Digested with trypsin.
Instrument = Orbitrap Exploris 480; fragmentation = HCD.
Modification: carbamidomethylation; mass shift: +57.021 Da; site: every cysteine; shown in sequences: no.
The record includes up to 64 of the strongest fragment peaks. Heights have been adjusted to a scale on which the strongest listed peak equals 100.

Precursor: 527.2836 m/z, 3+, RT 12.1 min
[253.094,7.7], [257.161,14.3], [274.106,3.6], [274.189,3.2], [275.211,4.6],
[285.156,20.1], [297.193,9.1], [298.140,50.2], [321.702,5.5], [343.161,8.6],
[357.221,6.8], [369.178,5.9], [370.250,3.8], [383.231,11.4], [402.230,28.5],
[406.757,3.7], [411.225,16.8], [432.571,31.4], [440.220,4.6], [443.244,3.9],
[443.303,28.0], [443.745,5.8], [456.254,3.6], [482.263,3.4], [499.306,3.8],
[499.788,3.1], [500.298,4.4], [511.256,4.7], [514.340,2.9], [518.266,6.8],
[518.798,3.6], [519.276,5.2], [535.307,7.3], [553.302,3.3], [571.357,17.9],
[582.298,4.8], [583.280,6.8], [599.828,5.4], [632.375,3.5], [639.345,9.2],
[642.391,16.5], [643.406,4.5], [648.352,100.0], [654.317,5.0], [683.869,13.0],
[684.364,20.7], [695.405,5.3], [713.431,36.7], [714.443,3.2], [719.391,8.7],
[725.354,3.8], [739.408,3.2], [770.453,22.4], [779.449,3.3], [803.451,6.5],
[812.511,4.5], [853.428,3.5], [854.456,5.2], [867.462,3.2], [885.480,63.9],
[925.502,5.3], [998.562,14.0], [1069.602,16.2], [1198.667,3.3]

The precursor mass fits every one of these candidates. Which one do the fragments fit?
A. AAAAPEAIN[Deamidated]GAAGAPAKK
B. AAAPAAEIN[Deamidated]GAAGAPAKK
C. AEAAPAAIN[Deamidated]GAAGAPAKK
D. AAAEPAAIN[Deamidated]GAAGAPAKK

Option A. Counting the matched b and y ions gives 23 for A, 18 for B, 19 for C and 21 for D.

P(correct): 99%
Ion assignments:
648.35: y14(2+)
885.48: y10
298.14: APE internal
713.43: y8
443.30: y4
770.45: y9
684.36: y15(2+)+i
285.16: b4
571.36: y6
411.23: PEAI internal
642.39: y7
1069.60: y12
257.16: a4
998.56: y11
683.87: y15(2+)
639.35: y14-18(2+)
297.19: PAK internal
719.39: y16(2+)
535.31: y12(2+)
357.22: y8(2+)
369.18: AAPE internal
321.70: y7(2+)
599.83: y13(2+)
582.30: b7
511.26: b6
275.21: y2
443.24: y10(2+)
456.25: y15(3+)
1198.67: y13
499.79: y11(2+)
514.34: y5